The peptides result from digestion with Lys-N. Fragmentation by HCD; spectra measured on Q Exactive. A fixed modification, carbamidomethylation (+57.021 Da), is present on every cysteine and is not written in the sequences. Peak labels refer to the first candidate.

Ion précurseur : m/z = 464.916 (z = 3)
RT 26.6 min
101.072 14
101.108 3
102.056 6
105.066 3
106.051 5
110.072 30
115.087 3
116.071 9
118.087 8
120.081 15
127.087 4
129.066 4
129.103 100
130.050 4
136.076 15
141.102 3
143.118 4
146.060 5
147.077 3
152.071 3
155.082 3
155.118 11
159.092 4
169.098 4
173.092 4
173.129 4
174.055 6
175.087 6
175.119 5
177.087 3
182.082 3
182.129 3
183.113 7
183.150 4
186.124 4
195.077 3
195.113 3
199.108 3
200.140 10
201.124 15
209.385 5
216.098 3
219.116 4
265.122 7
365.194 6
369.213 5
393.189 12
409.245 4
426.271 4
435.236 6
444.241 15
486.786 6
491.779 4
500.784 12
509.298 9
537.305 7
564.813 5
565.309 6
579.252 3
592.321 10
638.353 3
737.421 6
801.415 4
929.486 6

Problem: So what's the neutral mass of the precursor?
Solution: The expression (m/z − 1.00728) × 3 evaluates to 1391.726 Da.

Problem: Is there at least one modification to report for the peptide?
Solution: Yes, report oxidation on M12.

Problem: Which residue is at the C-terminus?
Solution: V, that is, valine.

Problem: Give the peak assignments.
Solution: 118.087 [y1 +V], 265.122 [y2 +M[+15.9949]], 801.415 [y7], 200.140 [b2 +KA], 592.321 [b6], 444.241 [b9++ +PPT], 500.784 [b10++ +L], 564.813 [b11++ +Q], 201.124 [y2-CH4SO], 737.421 [y7-CH4SO], 182.129 [b2-H2O], 183.113 [b2-NH3], 435.236 [b9-H2O++], 491.779 [b10-H2O++], 101.108 [a1], 393.189 [internal PSAH], 409.245 [internal PPTL], 537.305 [internal PPTLQ], 101.072 [imm. Q], 110.072 [imm. H]

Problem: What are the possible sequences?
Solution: KAPSAHPPTLQM[+15.9949]V
Reliability: 0.99

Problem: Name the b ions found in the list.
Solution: b2, b6, b9, b10 and b11.

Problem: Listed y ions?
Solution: y1, y2 and y7.

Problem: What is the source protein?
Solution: H15 domain-containing protein (BOX15_Mlig032874g1, A0A267F8I0), residues 43 to 55; the same sequence is also encoded elsewhere (other genes: 2).

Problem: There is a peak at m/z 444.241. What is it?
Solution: The ion observed at m/z 444.241 is b9++. It represents the first 9 residues (KAPSAHPPT), charge 2+.